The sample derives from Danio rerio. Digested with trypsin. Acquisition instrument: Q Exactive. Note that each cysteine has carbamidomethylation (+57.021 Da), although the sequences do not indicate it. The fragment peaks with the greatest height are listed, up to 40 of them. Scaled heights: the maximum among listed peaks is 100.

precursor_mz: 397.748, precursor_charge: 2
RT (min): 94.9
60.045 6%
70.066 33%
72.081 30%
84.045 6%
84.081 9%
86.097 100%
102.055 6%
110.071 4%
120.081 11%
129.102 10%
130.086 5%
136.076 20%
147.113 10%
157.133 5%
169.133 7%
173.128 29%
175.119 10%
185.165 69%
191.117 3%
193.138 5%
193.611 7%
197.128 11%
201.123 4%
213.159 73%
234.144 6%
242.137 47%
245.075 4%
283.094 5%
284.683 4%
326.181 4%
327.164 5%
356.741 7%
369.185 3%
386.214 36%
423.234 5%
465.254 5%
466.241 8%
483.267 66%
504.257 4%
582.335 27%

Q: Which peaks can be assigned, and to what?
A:
175.119,y1 +R
386.214,y4 +PGG
193.611,y4^2
483.267,y5 +P
242.137,y5^2
582.335,y6 +V
213.159,b2 +IV
369.185,y4-17
466.241,y5-17
185.165,a2
169.133,internal-VP-28
197.128,internal-VP
70.066,immonium P
72.081,immonium V
86.097,immonium L/I

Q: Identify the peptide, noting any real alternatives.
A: IVVPPGGR [almost certain]

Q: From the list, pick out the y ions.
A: y1, y4, y5 and y6.